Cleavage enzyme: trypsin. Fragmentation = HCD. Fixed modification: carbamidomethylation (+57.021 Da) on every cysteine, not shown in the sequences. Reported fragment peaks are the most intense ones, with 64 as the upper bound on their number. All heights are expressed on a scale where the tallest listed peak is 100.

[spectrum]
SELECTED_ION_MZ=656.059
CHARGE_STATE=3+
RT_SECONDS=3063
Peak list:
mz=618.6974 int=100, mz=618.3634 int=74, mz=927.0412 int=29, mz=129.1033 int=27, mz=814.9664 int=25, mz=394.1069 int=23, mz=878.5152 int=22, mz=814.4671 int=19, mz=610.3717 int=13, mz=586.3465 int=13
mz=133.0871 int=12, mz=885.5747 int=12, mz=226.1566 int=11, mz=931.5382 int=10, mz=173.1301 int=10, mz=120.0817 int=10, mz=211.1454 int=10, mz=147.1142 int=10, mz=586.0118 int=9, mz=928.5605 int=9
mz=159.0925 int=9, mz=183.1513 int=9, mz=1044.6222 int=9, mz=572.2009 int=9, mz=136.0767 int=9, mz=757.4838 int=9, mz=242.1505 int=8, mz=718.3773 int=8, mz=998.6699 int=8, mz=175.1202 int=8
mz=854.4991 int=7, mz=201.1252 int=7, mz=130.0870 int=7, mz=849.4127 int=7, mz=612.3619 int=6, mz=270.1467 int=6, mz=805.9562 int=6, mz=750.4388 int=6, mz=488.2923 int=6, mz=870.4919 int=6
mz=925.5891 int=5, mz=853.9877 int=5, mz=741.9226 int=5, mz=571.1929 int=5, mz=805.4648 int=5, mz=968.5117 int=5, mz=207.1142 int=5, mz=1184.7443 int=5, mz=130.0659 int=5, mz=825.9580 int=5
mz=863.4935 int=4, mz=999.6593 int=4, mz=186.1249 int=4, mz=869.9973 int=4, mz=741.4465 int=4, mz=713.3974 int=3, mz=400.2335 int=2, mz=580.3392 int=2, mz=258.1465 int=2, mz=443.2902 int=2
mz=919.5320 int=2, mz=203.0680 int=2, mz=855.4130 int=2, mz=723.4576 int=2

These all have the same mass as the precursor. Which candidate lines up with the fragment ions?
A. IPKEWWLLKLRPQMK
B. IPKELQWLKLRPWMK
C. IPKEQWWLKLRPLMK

Answer: C

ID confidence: almost certain, 99%
Explained peaks: {"129.1033": "y1-H2O", "130.0870": "y1-NH3", "147.1142": "y1", "159.0925": "W immonium", "183.1513": "a2", "211.1454": "b2", "443.2902": "y7 2+", "488.2923": "y4", "586.0118": "y13 3+", "586.3465": "y13 3+ M+1", "618.3634": "y14 3+", "618.6974": "y14 3+ M+1", "757.4838": "y6", "805.4648": "y12-H2O 2+", "805.9562": "y12-NH3 2+", "814.4671": "y12 2+", "814.9664": "y12 2+ M+1", "869.9973": "y13-NH3 2+", "870.4919": "y13-NH3 2+ M+1", "878.5152": "y13 2+", "885.5747": "y7", "927.0412": "y14 2+", "968.5117": "b7", "998.6699": "y8", "1184.7443": "y9"}